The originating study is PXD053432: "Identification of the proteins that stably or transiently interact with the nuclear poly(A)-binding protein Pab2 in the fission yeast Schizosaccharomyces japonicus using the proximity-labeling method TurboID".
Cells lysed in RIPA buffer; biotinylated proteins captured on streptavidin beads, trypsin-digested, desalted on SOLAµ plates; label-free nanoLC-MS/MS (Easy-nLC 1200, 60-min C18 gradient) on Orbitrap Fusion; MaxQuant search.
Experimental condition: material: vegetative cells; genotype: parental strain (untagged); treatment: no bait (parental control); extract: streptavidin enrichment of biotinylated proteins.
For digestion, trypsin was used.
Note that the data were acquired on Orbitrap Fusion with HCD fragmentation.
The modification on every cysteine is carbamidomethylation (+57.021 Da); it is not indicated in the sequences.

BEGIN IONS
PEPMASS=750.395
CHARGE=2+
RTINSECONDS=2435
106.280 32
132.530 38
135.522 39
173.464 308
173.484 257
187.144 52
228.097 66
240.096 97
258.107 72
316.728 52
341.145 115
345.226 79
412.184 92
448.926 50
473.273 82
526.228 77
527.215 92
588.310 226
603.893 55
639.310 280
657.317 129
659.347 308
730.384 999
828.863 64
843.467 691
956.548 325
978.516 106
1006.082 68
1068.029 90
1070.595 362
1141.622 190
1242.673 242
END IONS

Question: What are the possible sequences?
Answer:
1. EQTANLIAAGADGLR (0.99)

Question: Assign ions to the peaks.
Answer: b2-H2O (240.096), b2 (258.107), b3-H2O (341.145), y3 (345.226), b4-H2O (412.184), b5-H2O (526.228), b5-NH3 (527.215), y6 (588.310), b6-H2O (639.310), b6 (657.317), y7 (659.347), y8 (730.384), y9 (843.467), y10 (956.548), y11 (1070.595), y12 (1141.622), y13 (1242.673)

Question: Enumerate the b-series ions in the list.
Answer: b2 and b6.

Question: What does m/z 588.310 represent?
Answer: The peak at m/z 588.310 comes from y6, that is, the last 6 residues (GADGLR), charge 1+.

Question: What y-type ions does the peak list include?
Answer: y3, y6, y7, y8, y9, y10, y11, y12 and y13.

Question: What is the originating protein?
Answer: Inosine-5'-monophosphate dehydrogenase (gua1, B6K0A5), residues 313 to 327.